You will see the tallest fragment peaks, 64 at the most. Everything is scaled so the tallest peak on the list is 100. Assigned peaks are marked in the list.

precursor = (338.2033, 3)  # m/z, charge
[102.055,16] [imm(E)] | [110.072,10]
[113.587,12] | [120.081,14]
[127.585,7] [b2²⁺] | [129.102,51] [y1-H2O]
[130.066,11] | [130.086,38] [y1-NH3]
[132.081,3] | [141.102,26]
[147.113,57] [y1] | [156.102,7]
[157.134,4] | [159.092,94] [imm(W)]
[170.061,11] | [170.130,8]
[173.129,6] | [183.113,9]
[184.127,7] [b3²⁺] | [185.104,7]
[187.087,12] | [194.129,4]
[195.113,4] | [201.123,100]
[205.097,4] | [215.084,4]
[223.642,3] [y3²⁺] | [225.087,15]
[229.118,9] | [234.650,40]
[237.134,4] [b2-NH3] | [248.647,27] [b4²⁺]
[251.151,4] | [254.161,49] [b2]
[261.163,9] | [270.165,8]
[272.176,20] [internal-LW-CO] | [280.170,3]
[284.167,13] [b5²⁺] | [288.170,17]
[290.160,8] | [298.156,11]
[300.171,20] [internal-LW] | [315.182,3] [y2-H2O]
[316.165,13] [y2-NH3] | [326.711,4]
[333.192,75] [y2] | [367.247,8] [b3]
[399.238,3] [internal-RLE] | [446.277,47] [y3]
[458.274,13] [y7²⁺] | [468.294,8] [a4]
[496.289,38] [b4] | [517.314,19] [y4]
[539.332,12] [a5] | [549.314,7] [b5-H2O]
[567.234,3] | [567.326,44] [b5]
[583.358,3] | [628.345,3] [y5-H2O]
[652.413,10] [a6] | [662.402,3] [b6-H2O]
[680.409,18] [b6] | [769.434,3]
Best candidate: PRLEALWK (prob. 99%)
Chemical formula: C48H77N13O11
Precursor mass error: +1.5 ppm
Protein: Alpha-1B-glycoprotein (A1bg, Q19LI2)
Position in protein: 421-428
Measured neutral mass: 1011.588 Da

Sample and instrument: The sample analysed here came from Mus musculus. Sample conditions: strain: C57BL/10J; extract: SDS lysate, MED FASP LysC and trypsin digest. Digestion of the proteins employed trypsin. Tandem mass spectra were obtained on Q Exactive HF by means of HCD fragmentation.